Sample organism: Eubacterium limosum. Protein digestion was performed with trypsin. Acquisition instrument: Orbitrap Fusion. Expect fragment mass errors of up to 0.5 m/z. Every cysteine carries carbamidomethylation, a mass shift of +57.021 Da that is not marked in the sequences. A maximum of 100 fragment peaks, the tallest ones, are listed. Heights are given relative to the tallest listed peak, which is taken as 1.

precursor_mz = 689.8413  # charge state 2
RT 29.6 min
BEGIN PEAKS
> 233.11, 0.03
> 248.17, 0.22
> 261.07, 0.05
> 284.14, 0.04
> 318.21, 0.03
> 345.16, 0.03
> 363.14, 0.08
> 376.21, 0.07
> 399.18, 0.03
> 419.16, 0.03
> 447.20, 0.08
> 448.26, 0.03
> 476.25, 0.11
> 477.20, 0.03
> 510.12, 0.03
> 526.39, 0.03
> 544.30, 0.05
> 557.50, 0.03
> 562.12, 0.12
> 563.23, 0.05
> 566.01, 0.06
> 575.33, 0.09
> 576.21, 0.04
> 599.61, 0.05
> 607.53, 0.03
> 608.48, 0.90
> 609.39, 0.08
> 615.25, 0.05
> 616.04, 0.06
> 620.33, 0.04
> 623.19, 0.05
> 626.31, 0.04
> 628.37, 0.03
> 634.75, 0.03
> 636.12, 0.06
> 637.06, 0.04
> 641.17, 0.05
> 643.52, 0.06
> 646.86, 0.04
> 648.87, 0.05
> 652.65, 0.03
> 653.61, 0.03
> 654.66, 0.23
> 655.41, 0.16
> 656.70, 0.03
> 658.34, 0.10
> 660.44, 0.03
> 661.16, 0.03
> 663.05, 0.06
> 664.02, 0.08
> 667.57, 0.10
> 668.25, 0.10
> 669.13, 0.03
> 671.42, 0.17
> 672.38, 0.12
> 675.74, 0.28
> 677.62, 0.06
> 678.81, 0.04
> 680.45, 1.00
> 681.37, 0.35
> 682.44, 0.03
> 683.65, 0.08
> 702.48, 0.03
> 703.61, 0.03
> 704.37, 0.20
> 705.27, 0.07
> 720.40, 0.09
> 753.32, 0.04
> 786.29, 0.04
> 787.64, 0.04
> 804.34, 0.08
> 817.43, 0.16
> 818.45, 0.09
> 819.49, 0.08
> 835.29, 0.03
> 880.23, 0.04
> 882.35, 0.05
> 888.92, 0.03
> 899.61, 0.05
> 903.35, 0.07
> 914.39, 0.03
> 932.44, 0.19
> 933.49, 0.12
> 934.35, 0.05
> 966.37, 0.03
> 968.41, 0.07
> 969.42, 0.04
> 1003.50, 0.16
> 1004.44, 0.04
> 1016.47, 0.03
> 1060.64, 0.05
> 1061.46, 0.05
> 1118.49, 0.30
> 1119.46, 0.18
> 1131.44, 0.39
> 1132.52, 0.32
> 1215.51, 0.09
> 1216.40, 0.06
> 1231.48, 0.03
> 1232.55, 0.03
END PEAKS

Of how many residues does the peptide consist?
Residues: 12.

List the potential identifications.
1) YPDADIEVLDTK (0.99)

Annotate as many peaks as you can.
233.11 = a2, 248.17 = y2, 261.07 = b2, 345.16 = y3-H2O, 363.14 = y3, 376.21 = b3, 419.16 = a4, 447.20 = b4, 448.26 = b4 isotope, 476.25 = y4, 477.20 = y4 isotope, 562.12 = b5, 563.23 = b5 isotope, 575.33 = y5, 576.21 = y5 isotope, 608.48 = y11++, 680.45 = p-H2O++, 704.37 = y6, 705.27 = y6 isotope, 786.29 = b7-H2O, 804.34 = b7, 817.43 = y7, 818.45 = y7 isotope, 903.35 = b8, 932.44 = y8, 933.49 = y8 isotope, 1003.50 = y9, 1004.44 = y9 isotope, 1016.47 = b9, 1118.49 = y10, 1119.46 = y10 isotope, 1131.44 = b10, 1132.52 = b10 isotope, 1215.51 = y11, 1216.40 = y11 isotope, 1232.55 = b11

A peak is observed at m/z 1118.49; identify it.
The ion observed at m/z 1118.49 is y10. It represents the last 10 residues (DADIEVLDTK), charge 1+.

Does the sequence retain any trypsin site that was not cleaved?
Count: 0.